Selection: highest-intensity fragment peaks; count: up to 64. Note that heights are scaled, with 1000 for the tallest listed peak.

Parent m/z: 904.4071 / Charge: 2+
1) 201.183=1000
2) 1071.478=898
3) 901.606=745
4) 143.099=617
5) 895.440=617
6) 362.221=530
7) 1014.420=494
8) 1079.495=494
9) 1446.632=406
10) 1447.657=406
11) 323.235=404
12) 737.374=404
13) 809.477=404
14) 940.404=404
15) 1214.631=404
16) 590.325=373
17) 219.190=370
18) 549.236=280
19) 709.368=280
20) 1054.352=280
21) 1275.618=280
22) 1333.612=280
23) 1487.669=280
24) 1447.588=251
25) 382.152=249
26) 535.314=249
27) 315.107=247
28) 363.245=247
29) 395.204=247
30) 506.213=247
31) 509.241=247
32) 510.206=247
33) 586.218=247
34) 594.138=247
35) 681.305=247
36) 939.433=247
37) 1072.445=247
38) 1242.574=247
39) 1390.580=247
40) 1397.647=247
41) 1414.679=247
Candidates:
1. (itraq8)-GGGGGFGGGGGGYGGGGYR - highly likely, 90%
Precursor mass error: -19.0 ppm; Share of listed intensity explained: 40%; Organism: Arachis hypogaea; Precursor neutral mass: 1806.800 Da; Residues the ladder does not order: G17-R19
Peak labels:
m/z 395.204: y3 +GYR
m/z 509.241: y5 +GG
m/z 1014.420: y12
m/z 1071.478: y13 +G
m/z 1446.632: y18
m/z 362.221: b1 +(itraq8)-G
m/z 590.325: b5
m/z 737.374: b6 +F
m/z 1079.495: b12
m/z 1242.574: b13 +Y
m/z 549.236: y6-NH3
m/z 940.404: y11-NH3
m/z 895.440: precursor-H2O^2
m/z 1447.657: y18+i

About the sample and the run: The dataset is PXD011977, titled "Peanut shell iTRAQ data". Source organism: Arachis hypogaea. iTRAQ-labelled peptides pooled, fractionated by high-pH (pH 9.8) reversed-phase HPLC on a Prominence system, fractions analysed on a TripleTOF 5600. The sample: run type: fraction series; material: shell; extract: high-pH reversed-phase peptide fraction; itraq channels: mixed treatment conditions. Digestion enzyme: trypsin. For these measurements the instrument was TripleTOF 5600.